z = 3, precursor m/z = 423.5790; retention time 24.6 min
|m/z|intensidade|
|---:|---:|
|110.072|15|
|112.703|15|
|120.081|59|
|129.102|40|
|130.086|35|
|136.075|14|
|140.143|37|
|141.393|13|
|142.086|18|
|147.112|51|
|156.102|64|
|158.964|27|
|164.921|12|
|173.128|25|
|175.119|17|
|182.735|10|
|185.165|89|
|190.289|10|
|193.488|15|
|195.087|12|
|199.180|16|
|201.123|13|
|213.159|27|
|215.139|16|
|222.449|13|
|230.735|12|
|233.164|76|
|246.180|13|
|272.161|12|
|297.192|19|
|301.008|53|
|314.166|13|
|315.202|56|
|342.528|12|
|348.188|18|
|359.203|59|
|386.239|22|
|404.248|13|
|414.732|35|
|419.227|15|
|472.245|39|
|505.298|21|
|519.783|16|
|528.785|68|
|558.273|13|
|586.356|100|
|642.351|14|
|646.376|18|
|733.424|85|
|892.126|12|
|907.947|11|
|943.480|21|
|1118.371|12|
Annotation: 147.112 -> y1 +K | 246.180 -> y2 +V | 404.248 -> y4 +GT | 505.298 -> y5 +T | 642.351 -> y6 +H | 414.732 -> y7^2 +K(+58.01) | 943.480 -> y8 +D | 472.245 -> y8^2 | 528.785 -> y9^2 +L | 213.159 -> b2 +VI | 129.102 -> y1-18 | 130.086 -> y1-17 | 386.239 -> y4-18 | 519.783 -> y9-18^2 | 185.165 -> a2 | 110.072 -> immonium H
Best candidate: VILDK(+58.01)HTGTVK
Confidence: 0.75
Neutral mass: 1267.715 Da

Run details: Source organism: Frankliniella sp. BIOUG14947-G11. Recorded for this sample: material: whole insect; extract: anti-lactyllysine immunoaffinity enrichment. Cleaved with trypsin. Spectra were acquired by HCD fragmentation; the instrument was Q Exactive HF.